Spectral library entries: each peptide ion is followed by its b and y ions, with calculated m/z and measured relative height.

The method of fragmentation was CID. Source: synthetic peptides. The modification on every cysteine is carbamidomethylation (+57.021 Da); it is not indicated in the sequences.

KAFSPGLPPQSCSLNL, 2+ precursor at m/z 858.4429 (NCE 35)
347.208	2	b3
434.240	5	b4
588.314	2	b6
693.324	2	y6
701.398	96	b7
735.874	7	b14(2+)
792.896	10	b15(2+)
798.451	2	b8
918.435	2	y8
1015.488	100	y9
1023.562	4	b10
1110.594	2	b11
1128.572	1	y10
1270.625	2	b12
1282.646	14	y12
1369.678	6	y13
1470.741	3	b14

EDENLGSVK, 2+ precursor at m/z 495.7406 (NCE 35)
147.113	3	y1
246.181	11	y2
333.213	10	y3
374.119	6	b3
390.235	100	y4
431.219	3	y8(2+)
488.162	6	b4
503.319	13	y5
617.362	13	y6
746.404	6	y7
844.368	6	b8
861.431	2	y8

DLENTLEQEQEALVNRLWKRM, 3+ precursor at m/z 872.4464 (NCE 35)
358.161	3	b3
472.204	2	b4
502.285	3	y7(2+)
551.819	4	y8(2+)
573.251	6	b5
608.361	4	y9(2+)
643.879	8	y10(2+)
686.336	3	b6
708.401	5	y11(2+)
772.430	12	y12(2+)
815.378	2	b7
836.951	21	y13(2+)
900.981	43	y14(2+)
965.502	100	y15(2+)
1022.044	79	y16(2+)
1072.479	48	b9
1129.589	68	y18(2+)
1194.110	38	y19(2+)

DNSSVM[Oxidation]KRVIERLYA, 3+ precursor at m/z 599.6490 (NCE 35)
230.077	9	b2
253.118	2	y2
317.109	2	b3
467.724	6	b8(2+)
503.210	2	b5
510.303	13	y8(2+)
517.258	13	b9(2+)
522.303	5	y4
574.351	7	y9(2+)
647.869	16	y10(2+)
651.346	7	y5
697.403	16	y11(2+)
740.919	36	y12(2+)
764.430	10	y6
772.914	2	b13(2+)
784.435	100	y13(2+)
841.456	2	y14(2+)
854.446	2	b14(2+)
863.499	6	y7

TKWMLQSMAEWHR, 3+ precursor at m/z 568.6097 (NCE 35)
175.119	1	y1
230.150	6	b2
312.178	2	y2
349.672	2	y5(2+)
415.192	2	y6(2+)
416.229	4	b3
438.226	1	b7(2+)
458.708	2	y7(2+)
498.257	8	y3
503.746	1	b8(2+)
522.738	2	y8(2+)
539.265	1	b9(2+)
547.270	5	b4
579.280	4	y9(2+)
627.300	8	y4
644.800	9	y10(2+)
660.354	3	b5
698.337	13	y5
737.840	100	y11(2+)
765.355	3	b12(2+)
788.412	2	b6
829.377	3	y6
875.444	2	b7
916.409	6	y7
1044.468	2	y8
1157.552	1	y9

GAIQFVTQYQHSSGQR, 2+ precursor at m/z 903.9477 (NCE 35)
303.178	1	y2
360.199	8	y3
370.208	3	b4
447.231	18	y4
481.726	2	y8(2+)
517.277	13	b5
534.263	44	y5
545.755	1	y9(2+)
596.279	4	y10(2+)
616.345	15	b6
637.320	2	b11(2+)
645.813	5	y11(2+)
671.322	68	y6
717.393	10	b7
719.347	25	y12(2+)
724.352	2	b13(2+)
783.376	19	y13(2+)
799.381	44	y7
816.892	1	b15(2+)
839.918	11	y14(2+)
845.452	9	b8
962.444	63	y8
1008.515	15	b9
1090.502	30	y9
1136.573	11	b10
1191.550	100	y10
1273.632	24	b11
1290.619	33	y11
1360.664	14	b12
1437.687	23	y12
1447.696	6	b13
1504.718	2	b14
1565.745	3	y13
1632.776	6	b15

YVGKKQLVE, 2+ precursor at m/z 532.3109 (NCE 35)
247.129	14	y2
263.139	35	b2
320.160	5	b3
352.708	2	b6(2+)
360.213	3	y3
401.245	65	y7(2+)
409.250	6	b7(2+)
448.255	3	b4
450.779	18	y8(2+)
458.784	50	b8(2+)
488.271	6	y4
576.350	2	b5
616.366	14	y5
704.409	9	b6
744.461	6	y6
801.483	100	y7
817.493	21	b7
900.551	5	y8
916.561	11	b8

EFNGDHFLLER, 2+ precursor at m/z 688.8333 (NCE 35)
277.118	4	b2
304.162	20	y2
391.161	2	b3
407.732	32	y6(2+)
417.246	46	y3
424.172	3	b7(2+)
448.183	2	b4
465.246	5	y7(2+)
480.714	1	b8(2+)
493.756	12	y8(2+)
530.330	63	y4
537.256	1	b9(2+)
550.778	100	y9(2+)
563.210	6	b5
601.777	2	b10(2+)
624.312	61	y10(2+)
677.398	62	y5
700.269	12	b6
814.457	75	y6
847.337	18	b7
929.484	17	y7
960.421	18	b8
986.505	42	y8
1073.505	13	b9
1100.548	27	y9
1202.548	18	b10